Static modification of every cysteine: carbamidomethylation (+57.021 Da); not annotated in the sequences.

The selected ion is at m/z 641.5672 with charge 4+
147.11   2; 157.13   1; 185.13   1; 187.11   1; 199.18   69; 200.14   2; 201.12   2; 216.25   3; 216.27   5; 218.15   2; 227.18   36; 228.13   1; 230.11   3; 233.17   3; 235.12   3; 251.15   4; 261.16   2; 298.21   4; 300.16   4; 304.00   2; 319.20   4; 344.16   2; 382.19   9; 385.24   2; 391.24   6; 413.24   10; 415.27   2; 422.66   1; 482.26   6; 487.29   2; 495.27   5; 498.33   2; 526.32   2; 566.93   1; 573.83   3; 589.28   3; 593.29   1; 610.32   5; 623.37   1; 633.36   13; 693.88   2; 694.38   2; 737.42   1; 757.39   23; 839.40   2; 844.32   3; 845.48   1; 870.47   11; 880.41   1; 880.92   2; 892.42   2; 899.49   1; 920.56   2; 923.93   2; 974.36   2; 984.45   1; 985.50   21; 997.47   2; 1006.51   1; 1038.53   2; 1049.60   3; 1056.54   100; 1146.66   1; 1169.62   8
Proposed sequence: TQNILFSTDYETHEFHLPSGVK
Reliability: 90%
Modified residues: none | Formula: C116H171N29O37 | Protein match: Beta-sarcoglycan (SGCB, A6QP70) | Organism: Bos taurus
Peak labels: 147.11 -> y1; 187.11 -> y4-NH3++; 230.11 -> b2; 344.16 -> b3; 487.29 -> y5; 880.41 -> y15++; 880.92 -> y15++ isotope; 923.93 -> y16++; 997.47 -> y17++
Another precursor seems to contribute: IIADIFQYTAK [z=2] - 218.15 -> y2; 227.18 -> b2; 298.21 -> b3; 319.20 -> y3; 413.24 -> b4; 482.26 -> y4; 526.32 -> b5; 610.32 -> y5; 757.39 -> y6; 870.47 -> y7; 985.50 -> y8; 1056.54 -> y9; 1169.62 -> y10

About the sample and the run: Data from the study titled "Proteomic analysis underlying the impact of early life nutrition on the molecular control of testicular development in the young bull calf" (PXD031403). Sample: Bos taurus. Conditions of this sample: material: testes parenchyma. Proteins were proteolysed with trypsin. Recorded with HCD fragmentation (instrument: Q Exactive).